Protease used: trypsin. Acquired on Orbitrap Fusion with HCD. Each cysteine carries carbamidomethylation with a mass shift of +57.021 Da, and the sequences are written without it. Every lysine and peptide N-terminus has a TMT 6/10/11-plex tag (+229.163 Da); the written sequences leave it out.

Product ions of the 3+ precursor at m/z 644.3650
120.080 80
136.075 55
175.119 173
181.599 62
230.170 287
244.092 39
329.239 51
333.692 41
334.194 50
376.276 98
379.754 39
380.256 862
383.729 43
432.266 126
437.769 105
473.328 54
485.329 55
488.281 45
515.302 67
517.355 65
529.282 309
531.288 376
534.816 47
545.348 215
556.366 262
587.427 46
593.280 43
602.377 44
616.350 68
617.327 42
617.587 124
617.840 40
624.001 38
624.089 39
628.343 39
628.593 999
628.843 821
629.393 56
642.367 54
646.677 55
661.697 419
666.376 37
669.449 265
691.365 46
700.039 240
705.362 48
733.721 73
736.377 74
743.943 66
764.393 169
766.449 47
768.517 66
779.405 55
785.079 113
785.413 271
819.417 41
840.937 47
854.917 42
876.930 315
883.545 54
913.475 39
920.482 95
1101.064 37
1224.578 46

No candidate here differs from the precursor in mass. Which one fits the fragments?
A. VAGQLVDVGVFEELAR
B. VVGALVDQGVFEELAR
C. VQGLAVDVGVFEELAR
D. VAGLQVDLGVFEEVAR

VVGALVDQGVFEELAR, listed as B. Matched b and y ions by option: 6 for A, 11 for B, 6 for C and 3 for D.

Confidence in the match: 0.99
Peak assignments:
- tag ion, 230.170
- b5, 669.449
- b4, 556.366
- y1, 175.119
- y6, 764.393
- y8, 920.482
- imm(F), 120.080
- b6, 768.517
- b3, 485.329
- b7, 883.545
- b1, 329.239
- y4, 488.281
- y5, 617.327